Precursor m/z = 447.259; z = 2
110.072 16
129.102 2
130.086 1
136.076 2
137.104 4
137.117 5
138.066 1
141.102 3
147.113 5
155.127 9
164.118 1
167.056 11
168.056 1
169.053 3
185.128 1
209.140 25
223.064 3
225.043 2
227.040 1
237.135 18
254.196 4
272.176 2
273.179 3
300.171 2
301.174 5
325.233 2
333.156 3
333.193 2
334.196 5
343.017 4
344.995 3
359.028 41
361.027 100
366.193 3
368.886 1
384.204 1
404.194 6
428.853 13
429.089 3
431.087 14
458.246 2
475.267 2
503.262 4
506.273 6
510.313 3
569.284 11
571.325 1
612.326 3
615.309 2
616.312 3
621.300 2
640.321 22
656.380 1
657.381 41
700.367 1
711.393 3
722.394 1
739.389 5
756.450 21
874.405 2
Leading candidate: HVFGQAVK(+8.01), 0.99
PTMs: a heavy SILAC label on K8; Elemental formula: C35[13C]6H64N10[15N]2O10; Calculated mass: 892.5010 Da; Share of listed intensity explained: 43%; Bond coverage: 6 of 7; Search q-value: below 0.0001; Taxon: Homo sapiens; Stretches of unproven order: G4-Q5
Explained peaks:
y6+	657.38
a2+	209.14
b6+	640.32
y7+	756.45
b2+	237.14
imm(H)	110.07
b5+	569.28
y1+	155.13
FGQA internal	404.19
y1-H2O+	137.12
b7+	739.39
y2+	254.20
a6+	612.33
y5+	510.31
b3-H2O+	366.19
FGQ internal	333.16
a7+	711.39
y3+	325.23
b3+	384.20

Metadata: The sample is from Homo sapiens. Sample details: strain: Jurkat T cells with heavy-labelled Raji B cells; material: PD-1-OST affinity-purified complexes from cell lysate; extract: Strep-Tactin affinity purification. The peptides come from proteins digested with trypsin. The instrument was Orbitrap Fusion Lumos. Where isotope peaks gave a fragment's charge, it was converted to its singly charged m/z.